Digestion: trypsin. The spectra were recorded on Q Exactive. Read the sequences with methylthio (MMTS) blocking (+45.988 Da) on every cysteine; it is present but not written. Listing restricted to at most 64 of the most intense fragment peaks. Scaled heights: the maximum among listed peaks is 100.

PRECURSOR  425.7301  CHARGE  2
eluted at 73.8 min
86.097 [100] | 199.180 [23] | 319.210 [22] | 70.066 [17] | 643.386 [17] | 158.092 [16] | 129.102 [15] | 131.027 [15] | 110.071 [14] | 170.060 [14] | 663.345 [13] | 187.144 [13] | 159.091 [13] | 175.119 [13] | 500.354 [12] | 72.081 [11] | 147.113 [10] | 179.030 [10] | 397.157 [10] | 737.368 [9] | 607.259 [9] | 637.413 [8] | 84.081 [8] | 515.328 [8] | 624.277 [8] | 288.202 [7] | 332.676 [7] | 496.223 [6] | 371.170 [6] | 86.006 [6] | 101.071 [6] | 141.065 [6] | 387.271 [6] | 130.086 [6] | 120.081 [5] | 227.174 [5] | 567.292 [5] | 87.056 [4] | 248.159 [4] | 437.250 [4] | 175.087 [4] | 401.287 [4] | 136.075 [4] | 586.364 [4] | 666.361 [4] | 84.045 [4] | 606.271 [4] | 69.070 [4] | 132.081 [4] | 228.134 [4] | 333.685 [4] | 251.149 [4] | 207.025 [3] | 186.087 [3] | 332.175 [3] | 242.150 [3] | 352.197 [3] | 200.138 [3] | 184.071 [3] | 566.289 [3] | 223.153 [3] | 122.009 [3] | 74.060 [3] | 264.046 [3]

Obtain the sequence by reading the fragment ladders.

The precursor at m/z 425.7301, charge 2+, has a neutral mass of 849.446 Da.

The y ions, taken from the C-terminus, build up from water plus a proton (19.018):
y1 147.113: +128.095 = K
y2 248.159: +101.046 = T
y3 397.157: +148.998 = C(+45.99)
y4 496.223: +99.066 = V
y5 624.277: +128.054 = Q
y6 737.368: +113.091 = L/I
Remaining mass between the last y ion and MH+: 113.08 = L/I

The peptide that matches is ILQVCTK, with a calculated mass of 849.445 Da. Caveat: nothing in these steps tells L from I.

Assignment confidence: 0.99
Peak annotations: 147.113 -> y1, 248.159 -> y2, 397.157 -> y3, 496.223 -> y4, 624.277 -> y5, 737.368 -> y6, 227.174 -> b2, 129.102 -> y1-H2O, 130.086 -> y1-NH3, 606.271 -> y5-H2O, 607.259 -> y5-NH3, 199.180 -> a2, 72.081 -> imm. V, 74.060 -> imm. T, 84.045 -> imm. Q-NH3, 84.081 -> imm. K-NH3, 86.097 -> imm. L/I, 101.071 -> imm. Q
Looks chimeric with: GCGANILR/2 at m/z 425.21, with 175.119 -> y1, 207.025 -> b2, 264.046 -> b3, 288.202 -> y2, 401.287 -> y3, 515.328 -> y4, 586.364 -> y5, 643.386 -> y6